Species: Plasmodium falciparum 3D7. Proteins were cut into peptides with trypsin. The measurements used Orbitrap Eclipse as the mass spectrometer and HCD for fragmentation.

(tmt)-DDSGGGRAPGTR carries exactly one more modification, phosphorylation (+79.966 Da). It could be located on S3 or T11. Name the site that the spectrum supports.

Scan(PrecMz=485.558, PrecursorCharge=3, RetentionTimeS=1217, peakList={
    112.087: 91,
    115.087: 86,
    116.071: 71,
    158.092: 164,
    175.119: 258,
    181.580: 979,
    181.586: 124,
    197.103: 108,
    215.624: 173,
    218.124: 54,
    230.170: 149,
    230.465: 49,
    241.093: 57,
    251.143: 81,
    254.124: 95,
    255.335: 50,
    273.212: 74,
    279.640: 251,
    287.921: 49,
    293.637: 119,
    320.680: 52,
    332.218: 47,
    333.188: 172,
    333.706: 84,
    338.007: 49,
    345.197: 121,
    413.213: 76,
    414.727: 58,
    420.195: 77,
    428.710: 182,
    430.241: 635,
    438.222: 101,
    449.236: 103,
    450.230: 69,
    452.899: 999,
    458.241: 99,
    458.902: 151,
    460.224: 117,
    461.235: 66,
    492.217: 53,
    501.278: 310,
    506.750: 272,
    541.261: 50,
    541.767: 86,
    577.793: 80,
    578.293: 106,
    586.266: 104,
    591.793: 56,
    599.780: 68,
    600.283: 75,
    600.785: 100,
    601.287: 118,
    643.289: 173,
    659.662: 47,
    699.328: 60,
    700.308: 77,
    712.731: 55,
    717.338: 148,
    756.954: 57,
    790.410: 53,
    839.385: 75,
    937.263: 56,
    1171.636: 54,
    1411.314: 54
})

S3 accounts for y4^2 at 215.624, y4 at 430.241 and y5 at 501.278, which T11 cannot do. The peptide is (tmt)-DDS(ph)GGGRAPGTR, with the modification on S3.

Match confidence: firm
Annotation: imm. R-NH3 = 112.087, y1-NH3 = 158.092, y1 = 175.119, y4^2 = 215.624, whole tag = 230.170, y5^2 = 251.143, y6-NH3^2 = 320.680, y3 = 333.188, b1 = 345.197, y4-NH3 = 413.213, y9^2 = 414.727, b7-H3PO4^2 = 428.710, y4 = 430.241, y10-H3PO4^2 = 449.236, prec-H3PO4^3 = 452.899, b2 = 460.224, y5 = 501.278, y11-H3PO4^2 = 506.750, b10-H3PO4^2 = 541.261, b4-H3PO4 = 586.266, b11-H3PO4^2 = 591.793, b5-H3PO4 = 643.289, b6-H3PO4 = 700.308